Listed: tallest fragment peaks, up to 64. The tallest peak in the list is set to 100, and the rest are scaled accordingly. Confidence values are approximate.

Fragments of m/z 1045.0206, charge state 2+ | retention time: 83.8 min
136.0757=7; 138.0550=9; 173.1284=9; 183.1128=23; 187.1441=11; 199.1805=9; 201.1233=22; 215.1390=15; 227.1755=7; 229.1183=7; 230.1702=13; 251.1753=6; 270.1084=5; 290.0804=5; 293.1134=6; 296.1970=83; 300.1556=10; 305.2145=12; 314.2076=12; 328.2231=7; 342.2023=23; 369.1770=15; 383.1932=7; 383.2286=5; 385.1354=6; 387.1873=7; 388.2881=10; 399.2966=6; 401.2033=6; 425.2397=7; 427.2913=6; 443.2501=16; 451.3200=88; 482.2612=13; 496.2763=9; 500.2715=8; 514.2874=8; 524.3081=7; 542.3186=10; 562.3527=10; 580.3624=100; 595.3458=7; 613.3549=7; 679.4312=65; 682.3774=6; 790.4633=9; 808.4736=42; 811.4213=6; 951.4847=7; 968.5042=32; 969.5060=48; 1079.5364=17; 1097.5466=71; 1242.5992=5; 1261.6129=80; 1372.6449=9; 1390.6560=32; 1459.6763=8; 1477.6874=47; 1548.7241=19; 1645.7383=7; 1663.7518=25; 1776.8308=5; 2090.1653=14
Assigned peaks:
m/z 451.32: y1 +K[TMTpro]
m/z 580.36: y2 +E
m/z 679.43: y3 +V
m/z 808.47: y4 +E
m/z 968.50: y5 +C[Carbamidomethyl]
m/z 1097.55: y6 +E
m/z 201.12: b2 +VT
m/z 314.21: b3 +L
m/z 427.29: b4 +L
m/z 542.32: b5 +D
m/z 613.35: b6 +A
m/z 562.35: y2-H2O
m/z 790.46: y4-H2O
m/z 951.48: y5-NH3
m/z 1079.54: y6-H2O
m/z 1242.60: y7-H2O
m/z 183.11: b2-H2O
m/z 296.20: b3-H2O
m/z 524.31: b5-H2O
m/z 595.35: b6-H2O
m/z 682.38: b7-H2O
m/z 811.42: b8-H2O
m/z 173.13: a2
m/z 399.30: a4
m/z 187.14: int(TL-CO)
m/z 199.18: int(LL-CO)
m/z 215.14: int(TL)
m/z 227.18: int(LL)
m/z 229.12: int(LD)
m/z 290.08: int(EC[Carbamidomethyl])
m/z 293.11: int(EY)
m/z 300.16: int(LDA)
m/z 328.22: int(TLL)
m/z 342.20: int(LLD)
m/z 387.19: int(LDAS)
m/z 443.25: int(TLLD)
m/z 136.08: imm. Y
m/z 305.21: intact tag
Plausible peptides:
- VTLLDASEYEC[Carbamidomethyl]EVEK[TMTpro] (99%)
Modified residues: carbamidomethylation on C11 and a TMTpro tag on K15
Monoisotopic mass: 2088.0257 Da
Protein match: Band 4.1-like protein 1 (Epb41l1, Q9WTP0)
Residues: 101-115
Order not fixed by the main ion series: V1-T2, S7-Y9

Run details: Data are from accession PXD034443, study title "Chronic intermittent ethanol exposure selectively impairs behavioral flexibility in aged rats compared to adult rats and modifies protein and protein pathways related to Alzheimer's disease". Organism: Rattus norvegicus. Sample details: material: hippocampus; time: young adult (8 weeks old at start); tmt mix: ethanol gavage and water gavage rats; fraction: 8. Proteins were proteolysed with trypsin. Run on Q Exactive HF.